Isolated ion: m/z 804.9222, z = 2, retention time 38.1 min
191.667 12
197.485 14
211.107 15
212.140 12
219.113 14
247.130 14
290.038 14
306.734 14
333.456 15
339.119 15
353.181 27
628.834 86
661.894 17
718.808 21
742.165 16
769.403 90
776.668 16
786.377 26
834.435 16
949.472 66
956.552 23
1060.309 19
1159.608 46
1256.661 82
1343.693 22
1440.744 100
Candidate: APPSPPIPSYQDAIR, probability 0.90
Elemental formula: C73H113N19O22; Calculated monoisotopic mass: 1607.8308 Da; Error: -0.6 ppm; Matched intensity: 64%; Protein: Protein SSH4 (CTHT_0068130, G0SGZ7); Residues whose order the peaks leave open: P6-I7, P8-R15
Identified fragments:
y8	949.472
y10	1159.608
y11	1256.661
y11(2+)	628.834
y12	1343.693
y13	1440.744
y14(2+)	769.403
b4	353.181

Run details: The sample was sourced from Thermochaetoides thermophila. The sample: material: purified mitochondrial complex I. Digestion of the proteins employed trypsin. Fragmentation: HCD; instrument: Orbitrap Fusion Lumos.